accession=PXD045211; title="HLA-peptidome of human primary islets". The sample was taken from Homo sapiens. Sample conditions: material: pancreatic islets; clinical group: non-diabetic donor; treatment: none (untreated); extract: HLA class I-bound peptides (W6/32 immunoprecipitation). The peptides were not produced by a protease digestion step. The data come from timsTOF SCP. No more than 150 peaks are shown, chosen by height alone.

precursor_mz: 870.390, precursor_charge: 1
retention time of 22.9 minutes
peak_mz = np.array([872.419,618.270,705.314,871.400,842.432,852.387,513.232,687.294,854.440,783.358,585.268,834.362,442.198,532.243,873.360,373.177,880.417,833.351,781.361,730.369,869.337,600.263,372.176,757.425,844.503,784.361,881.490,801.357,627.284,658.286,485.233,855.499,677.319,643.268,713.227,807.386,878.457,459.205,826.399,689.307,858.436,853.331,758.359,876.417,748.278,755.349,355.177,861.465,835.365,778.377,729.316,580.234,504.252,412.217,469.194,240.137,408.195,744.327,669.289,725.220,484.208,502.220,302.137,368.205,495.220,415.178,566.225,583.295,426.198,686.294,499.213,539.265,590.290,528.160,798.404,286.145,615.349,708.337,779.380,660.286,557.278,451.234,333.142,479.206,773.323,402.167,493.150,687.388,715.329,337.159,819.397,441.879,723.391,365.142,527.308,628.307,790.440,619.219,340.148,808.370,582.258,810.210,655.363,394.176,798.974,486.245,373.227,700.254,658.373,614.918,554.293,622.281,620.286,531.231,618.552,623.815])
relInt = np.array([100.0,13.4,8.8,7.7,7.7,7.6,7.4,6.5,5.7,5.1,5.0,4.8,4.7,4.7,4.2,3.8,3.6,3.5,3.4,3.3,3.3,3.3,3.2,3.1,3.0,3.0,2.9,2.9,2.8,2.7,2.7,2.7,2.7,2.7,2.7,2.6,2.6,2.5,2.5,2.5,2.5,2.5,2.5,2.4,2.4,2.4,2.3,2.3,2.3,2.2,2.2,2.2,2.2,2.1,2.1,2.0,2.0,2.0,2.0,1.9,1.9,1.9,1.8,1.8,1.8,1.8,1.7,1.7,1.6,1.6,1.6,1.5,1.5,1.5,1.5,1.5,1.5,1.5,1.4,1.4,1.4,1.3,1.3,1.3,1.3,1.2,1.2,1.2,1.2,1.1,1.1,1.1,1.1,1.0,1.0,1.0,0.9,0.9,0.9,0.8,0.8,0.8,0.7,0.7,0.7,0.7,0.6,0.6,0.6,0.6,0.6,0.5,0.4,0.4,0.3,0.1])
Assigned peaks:
- 340.15: y3 +SSF
- 585.27: y6 +SSA
- 686.29: y7 +T
- 783.36: y8 +P
- 286.15: b3 +SPT
- 373.18: b4 +S
- 531.23: b6 +SA
- 618.27: b7 +S
- 705.31: b8 +S
- 355.18: b4-H2O
- 442.20: b5-H2O
- 513.23: b6-H2O
- 600.26: b7-H2O
- 687.29: b8-H2O
- 590.29: a7
- 677.32: a8
- 852.39: precursor-H2O
- 333.14: internal SSAS
- 784.36: y8+i
Proposed sequence: SPTSSASSF
Probability correct: 99%
Mods: none | Formula: C36H55N9O16 | Theoretical neutral mass: 869.3767 Da | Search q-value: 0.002 | Protein: Trophoblast glycoprotein (TPBG, Q13641) | Protein positions: 33-41 | Observed mass: 869.383 Da | Residues whose order the peaks leave open: S5-A6